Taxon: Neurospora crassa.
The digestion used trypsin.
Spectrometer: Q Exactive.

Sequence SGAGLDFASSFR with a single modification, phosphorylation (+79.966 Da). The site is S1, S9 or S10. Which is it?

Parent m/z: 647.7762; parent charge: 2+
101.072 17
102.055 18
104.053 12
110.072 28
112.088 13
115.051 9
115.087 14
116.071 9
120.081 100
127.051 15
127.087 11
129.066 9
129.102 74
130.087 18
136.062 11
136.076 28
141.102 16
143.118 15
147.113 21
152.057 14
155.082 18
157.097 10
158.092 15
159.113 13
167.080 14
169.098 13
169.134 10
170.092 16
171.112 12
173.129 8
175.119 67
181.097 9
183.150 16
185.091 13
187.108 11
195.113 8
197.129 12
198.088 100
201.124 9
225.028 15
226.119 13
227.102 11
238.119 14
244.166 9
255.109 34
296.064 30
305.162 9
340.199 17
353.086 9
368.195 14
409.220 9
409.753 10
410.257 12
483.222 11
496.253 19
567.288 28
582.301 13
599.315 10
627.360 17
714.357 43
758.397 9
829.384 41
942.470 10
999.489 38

The modification sits at S1, so the peptide is S[Phospho]GAGLDFASSFR. Localization to S1 is in line with y6 at 714.357, y7 at 829.384 and y9 at 999.489; localization to S9 is not. A fit to y6 at 714.357, y7 at 829.384 and y9 at 999.489 is obtained with S1 and not with S10.

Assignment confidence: 0.99
Assignments: 101.07 -> int. GA-CO | 112.09 -> immonium R-NH3 | 120.08 -> immonium F | 127.05 -> b2-H3PO4 | 129.07 -> int. GA | 143.12 -> int. GL-CO | 158.09 -> y1-NH3 | 171.11 -> int. GL | 175.12 -> y1 | 198.09 -> b3-H3PO4 | 225.03 -> b2 | 255.11 -> b4-H3PO4 | 296.06 -> b3 | 305.16 -> y2-NH3 | 353.09 -> b4 | 368.20 -> b5-H3PO4 | 409.22 -> y3 | 483.22 -> b6-H3PO4 | 496.25 -> y4 | 567.29 -> y5 | 714.36 -> y6 | 829.38 -> y7 | 942.47 -> y8 | 999.49 -> y9